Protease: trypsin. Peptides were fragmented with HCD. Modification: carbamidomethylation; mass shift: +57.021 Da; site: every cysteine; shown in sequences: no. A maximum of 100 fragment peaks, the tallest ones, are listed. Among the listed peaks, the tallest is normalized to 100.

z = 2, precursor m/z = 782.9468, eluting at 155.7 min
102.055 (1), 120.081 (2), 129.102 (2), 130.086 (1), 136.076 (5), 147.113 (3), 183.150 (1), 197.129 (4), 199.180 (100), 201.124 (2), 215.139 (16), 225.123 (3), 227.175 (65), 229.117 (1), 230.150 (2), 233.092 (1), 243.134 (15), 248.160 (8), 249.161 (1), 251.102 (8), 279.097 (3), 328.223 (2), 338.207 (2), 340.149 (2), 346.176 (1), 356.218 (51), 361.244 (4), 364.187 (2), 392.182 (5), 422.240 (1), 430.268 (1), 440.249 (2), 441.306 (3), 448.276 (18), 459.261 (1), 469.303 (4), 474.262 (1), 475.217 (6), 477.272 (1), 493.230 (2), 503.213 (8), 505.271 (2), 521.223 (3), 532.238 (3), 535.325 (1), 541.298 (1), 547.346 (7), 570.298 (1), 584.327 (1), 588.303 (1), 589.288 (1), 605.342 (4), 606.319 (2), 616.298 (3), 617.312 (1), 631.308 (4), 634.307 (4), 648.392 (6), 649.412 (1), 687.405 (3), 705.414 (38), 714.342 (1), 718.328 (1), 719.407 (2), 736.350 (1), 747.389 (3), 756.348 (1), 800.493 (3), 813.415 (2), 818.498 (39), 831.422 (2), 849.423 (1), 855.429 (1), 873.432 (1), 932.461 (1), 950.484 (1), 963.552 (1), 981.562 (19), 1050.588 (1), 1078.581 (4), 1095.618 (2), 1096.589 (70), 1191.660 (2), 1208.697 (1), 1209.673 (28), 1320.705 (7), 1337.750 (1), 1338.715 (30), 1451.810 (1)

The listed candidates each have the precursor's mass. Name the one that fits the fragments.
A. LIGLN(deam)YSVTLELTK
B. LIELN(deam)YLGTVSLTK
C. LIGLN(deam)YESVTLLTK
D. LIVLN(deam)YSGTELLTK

Select B (LIELN(deam)YLGTVSLTK).

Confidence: 99%
Assignments: 102.055 -> immonium E, 129.102 -> y1-H2O, 130.086 -> y1-NH3, 136.076 -> immonium Y, 147.113 -> y1, 197.129 -> int LT-H2O, 199.180 -> a2, 201.124 -> int TV, 215.139 -> int LT, 225.123 -> int IE-H2O, 227.175 -> b2, 229.117 -> int LN(deam), 230.150 -> y2-H2O, 243.134 -> int IE, 248.160 -> y2, 251.102 -> int N(deam)Y-CO, 279.097 -> int N(deam)Y, 328.223 -> a3, 338.207 -> b3-H2O, 356.218 -> b3, 361.244 -> y3, 392.182 -> int LN(deam)Y, 430.268 -> y4-H2O, 441.306 -> a4, 448.276 -> y4, 469.303 -> b4, 521.223 -> int ELN(deam)Y, 547.346 -> y5, 584.327 -> b5, 605.342 -> y11^2, 648.392 -> y6, 687.405 -> y7-H2O, 705.414 -> y7, 747.389 -> b6, 800.493 -> y8-H2O, 818.498 -> y8, 963.552 -> y9-H2O, 981.562 -> y9, 1078.581 -> y10-H2O, 1096.589 -> y10, 1191.660 -> y11-H2O, 1209.673 -> y11, 1320.705 -> y12-H2O, 1338.715 -> y12, 1451.810 -> y13